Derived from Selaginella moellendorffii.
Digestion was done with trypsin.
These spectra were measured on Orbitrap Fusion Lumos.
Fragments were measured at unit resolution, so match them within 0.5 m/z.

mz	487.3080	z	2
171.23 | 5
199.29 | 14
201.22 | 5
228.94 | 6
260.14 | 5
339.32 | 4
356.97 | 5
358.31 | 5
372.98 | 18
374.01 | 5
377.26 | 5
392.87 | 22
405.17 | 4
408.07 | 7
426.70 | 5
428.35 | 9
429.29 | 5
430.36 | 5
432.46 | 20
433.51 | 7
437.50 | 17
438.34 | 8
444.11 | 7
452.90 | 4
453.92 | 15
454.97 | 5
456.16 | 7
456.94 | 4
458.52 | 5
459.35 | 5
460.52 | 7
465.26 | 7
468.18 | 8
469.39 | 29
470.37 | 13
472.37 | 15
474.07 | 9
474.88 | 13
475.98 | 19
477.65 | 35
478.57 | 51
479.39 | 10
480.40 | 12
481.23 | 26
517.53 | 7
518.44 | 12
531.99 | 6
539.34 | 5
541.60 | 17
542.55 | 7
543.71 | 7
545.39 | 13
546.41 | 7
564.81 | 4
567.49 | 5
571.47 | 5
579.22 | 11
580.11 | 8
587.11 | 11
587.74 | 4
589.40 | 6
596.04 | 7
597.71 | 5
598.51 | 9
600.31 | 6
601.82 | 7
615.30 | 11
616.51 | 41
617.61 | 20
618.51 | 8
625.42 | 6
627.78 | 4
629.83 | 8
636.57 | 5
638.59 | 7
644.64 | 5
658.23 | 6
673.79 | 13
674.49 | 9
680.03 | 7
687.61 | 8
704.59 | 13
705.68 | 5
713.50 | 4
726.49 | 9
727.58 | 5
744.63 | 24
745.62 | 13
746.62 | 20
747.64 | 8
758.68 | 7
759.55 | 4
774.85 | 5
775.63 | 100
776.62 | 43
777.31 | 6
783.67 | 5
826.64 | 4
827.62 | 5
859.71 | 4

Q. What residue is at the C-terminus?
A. Lysine, written K.

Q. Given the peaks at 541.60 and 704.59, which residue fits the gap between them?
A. Gap of 162.99 observed, consistent with residue mass 163.06 for tyrosine (Y).

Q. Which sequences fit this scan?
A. VVAYAPLLK
Conf.: 0.99

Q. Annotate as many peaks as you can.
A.
171.23 → a2+
199.29 → b2+
478.57 → parent-H2O++
541.60 → y5+
542.55 → y5+ 13C
704.59 → y6+
705.68 → y6+ 13C
775.63 → y7+
776.62 → y7+ 13C
827.62 → b8+

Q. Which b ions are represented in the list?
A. b2 and b8.

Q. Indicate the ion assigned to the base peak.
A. Peak at m/z 775.63, assigned y7+: the last 7 residues (AYAPLLK), charge 1+.